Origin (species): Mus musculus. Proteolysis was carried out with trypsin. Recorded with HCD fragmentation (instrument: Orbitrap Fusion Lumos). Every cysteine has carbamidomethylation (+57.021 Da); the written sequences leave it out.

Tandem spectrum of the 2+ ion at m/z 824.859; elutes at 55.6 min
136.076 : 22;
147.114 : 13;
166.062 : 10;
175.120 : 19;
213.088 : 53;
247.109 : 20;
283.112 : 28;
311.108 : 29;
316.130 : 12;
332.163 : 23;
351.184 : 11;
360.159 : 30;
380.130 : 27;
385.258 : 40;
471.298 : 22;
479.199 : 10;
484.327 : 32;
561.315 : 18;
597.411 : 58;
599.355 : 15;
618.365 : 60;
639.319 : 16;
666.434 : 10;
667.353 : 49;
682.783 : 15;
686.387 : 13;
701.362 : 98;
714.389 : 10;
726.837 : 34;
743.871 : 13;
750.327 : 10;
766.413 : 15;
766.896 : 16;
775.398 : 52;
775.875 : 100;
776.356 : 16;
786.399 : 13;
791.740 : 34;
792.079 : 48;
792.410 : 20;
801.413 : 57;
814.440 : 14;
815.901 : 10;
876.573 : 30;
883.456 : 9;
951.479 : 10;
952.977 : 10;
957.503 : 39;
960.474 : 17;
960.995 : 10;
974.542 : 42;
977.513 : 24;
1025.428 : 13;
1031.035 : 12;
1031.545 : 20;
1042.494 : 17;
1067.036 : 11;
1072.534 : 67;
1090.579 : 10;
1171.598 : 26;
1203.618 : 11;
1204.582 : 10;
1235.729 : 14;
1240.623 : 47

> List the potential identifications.
  M(ox)YS(ph)VDGVSDDVPIR - almost certain

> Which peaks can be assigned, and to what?
136.08: Y immonium, 175.12: y1, 247.11: b2-CH4SO, 283.11: a2, 311.11: b2, 380.13: b3-H3PO4, 385.26: y3, 479.20: b4-H3PO4, 484.33: y4, 599.36: y5, 714.39: y6, 801.41: y7, 883.46: y8-NH3, 957.50: y9, 1072.53: y10, 1171.60: y11, 1240.62: y12-H3PO4